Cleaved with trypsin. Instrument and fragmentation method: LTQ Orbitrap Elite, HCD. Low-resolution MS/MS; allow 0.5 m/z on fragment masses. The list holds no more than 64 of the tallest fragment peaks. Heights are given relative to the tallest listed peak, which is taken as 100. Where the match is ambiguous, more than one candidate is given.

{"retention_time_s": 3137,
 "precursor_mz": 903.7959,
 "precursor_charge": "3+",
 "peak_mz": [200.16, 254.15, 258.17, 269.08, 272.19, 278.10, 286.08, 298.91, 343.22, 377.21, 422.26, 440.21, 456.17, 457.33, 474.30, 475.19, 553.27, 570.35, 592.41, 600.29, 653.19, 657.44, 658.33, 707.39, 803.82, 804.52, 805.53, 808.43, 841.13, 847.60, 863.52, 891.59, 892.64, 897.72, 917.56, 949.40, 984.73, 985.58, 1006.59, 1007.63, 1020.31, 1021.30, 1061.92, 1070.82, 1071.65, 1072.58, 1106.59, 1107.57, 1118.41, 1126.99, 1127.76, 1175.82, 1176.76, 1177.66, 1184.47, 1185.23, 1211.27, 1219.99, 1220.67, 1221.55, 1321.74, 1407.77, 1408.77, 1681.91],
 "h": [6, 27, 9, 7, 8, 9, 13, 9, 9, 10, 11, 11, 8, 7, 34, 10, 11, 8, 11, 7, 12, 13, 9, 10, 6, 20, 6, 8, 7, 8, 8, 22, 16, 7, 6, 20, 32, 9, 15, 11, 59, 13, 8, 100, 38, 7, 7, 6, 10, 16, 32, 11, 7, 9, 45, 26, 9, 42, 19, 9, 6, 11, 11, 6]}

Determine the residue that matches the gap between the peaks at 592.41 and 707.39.
For a gap of 114.98, the match is aspartate (D), with residue mass 115.03.

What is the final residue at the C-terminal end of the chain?
Lysine, i.e. K.

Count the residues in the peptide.
It has 26 residues.

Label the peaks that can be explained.
y5 (592.41), y6 (707.39), y8 (891.59), y9 (1006.59), y12++ (653.19), y13+++ (474.30), y15++ (841.13), y17++ (949.40), y18++ (984.73), y19++ (1020.31), y20++ (1070.82), y21++ (1126.99), y22++ (1184.47), y23++ (1219.99), b3 (272.19), b4 (343.22), b6 (570.35), y21-H2O++ (1118.41), b3-H2O (254.15), b5-NH3 (440.21), b6-NH3 or y10++ (553.27), y8 13C (892.64), y9 13C (1007.63)

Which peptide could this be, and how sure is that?
GTIANLTAADTNFDKAVDAIDFANLK
Posterior probability: 0.99

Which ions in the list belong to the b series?
b3, b4 and b6.

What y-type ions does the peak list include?
y5, y6, y8, y9, y12, y13, y15, y17, y18, y19, y20, y21, y22 and y23.